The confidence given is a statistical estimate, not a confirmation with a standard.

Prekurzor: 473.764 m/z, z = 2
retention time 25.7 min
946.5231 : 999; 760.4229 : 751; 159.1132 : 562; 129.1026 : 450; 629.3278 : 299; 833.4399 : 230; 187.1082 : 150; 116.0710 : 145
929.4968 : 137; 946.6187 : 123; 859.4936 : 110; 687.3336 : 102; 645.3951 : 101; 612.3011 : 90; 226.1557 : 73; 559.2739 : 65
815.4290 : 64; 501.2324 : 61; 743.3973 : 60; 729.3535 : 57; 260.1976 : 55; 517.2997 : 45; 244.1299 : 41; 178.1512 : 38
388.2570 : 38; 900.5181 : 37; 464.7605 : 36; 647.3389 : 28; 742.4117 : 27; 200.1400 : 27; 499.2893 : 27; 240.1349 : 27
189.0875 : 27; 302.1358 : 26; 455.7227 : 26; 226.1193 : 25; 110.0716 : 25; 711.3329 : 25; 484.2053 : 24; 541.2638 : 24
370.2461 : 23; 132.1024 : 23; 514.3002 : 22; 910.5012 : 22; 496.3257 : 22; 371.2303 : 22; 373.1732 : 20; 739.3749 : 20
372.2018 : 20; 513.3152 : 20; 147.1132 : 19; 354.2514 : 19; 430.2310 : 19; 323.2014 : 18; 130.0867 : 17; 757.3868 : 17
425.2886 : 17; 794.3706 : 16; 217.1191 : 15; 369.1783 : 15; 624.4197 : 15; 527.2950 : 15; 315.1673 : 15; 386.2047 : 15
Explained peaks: 132.1024 = y1 | 260.1976 = y2 | 388.2570 = y3 | 517.2997 = y4 | 645.3951 = y5 | 323.2014 = y5 2+ | 760.4229 = y6 | 859.4936 = y7 | 187.1082 = b2 | 302.1358 = b3 | 430.2310 = b4 | 559.2739 = b5 | 687.3336 = b6 | 815.4290 = b7 | 370.2461 = y3-H2O | 371.2303 = y3-NH3 | 499.2893 = y4-H2O | 742.4117 = y6-H2O | 743.3973 = y6-NH3 | 372.2018 = y6-NH3 2+ | 541.2638 = b5-H2O | 159.1132 = a2 | 464.7605 = prec-H2O 2+ | 946.5231 = prec | 244.1299 = int. DK | 373.1732 = int. DKE | 386.2047 = int. KEQ | 501.2324 = int. DKEQ | 514.3002 = int. KEQK
Best hit: SVDKEQKL, probability 99%
Mods: none
Formula: C40H71N11O15
Matched intensity: 62%
Taxon: Homo sapiens
Measured neutral mass: 945.513 Da

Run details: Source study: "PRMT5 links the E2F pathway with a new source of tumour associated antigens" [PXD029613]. In terms of species, the sample is from Homo sapiens. Sample details: strain: HCT116; material: colon cancer cells. No protease step here; the peptides were measured undigested. Measured on Orbitrap Fusion Lumos.